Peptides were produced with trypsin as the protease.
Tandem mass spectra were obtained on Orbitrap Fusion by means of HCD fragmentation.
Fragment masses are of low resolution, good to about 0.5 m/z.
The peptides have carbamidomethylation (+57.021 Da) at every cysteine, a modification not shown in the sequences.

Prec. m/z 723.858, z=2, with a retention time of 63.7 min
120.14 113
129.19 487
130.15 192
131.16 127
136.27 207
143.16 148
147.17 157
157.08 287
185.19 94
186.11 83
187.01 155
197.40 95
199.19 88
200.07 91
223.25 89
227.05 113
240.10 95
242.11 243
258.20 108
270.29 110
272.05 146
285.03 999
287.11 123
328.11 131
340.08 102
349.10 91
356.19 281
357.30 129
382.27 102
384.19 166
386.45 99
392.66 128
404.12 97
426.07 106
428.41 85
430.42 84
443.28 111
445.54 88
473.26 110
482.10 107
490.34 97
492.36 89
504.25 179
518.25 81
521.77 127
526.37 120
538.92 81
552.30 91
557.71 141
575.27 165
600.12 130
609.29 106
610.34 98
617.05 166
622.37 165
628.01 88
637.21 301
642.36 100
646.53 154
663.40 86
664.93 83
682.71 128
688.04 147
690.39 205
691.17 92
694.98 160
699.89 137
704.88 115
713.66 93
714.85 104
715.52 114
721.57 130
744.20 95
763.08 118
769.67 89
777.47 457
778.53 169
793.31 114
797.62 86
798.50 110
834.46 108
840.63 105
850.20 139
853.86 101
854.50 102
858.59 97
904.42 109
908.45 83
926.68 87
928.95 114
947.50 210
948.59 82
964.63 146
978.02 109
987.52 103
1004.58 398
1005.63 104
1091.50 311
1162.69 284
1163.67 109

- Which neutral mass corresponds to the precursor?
  1445.701 Da; that is (m/z − 1.00728) times 2.

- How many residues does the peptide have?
  14 amino acid residues.

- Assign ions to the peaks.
  y1 = 147.17; y4 = 504.25; y5 = 575.27; y6 = 690.39; y7 = 777.47; y9 = 947.50; y10 = 1004.58; y11 = 1091.50; y12 = 1162.69; b1 = 157.08; b2 = 285.03; b3 = 356.19; b4 = 443.28; y2-H2O = 258.20; y10-NH3 = 987.52; a1 = 129.19; precursor-H2O^2+ = 714.85; y7 iso1 = 778.53; y9 iso1 = 948.59; y10 iso1 = 1005.63; y12 iso1 = 1163.67

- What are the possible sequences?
  [Carbamyl]-IQASGGLSDADIEK [highly likely]

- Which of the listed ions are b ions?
  b1, b2, b3 and b4.

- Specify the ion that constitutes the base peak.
  m/z 285.03 is identified as b2, representing the first 2 residues (IQ), charge 1+.

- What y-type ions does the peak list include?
  y1, y4, y5, y6, y7, y9, y10, y11 and y12.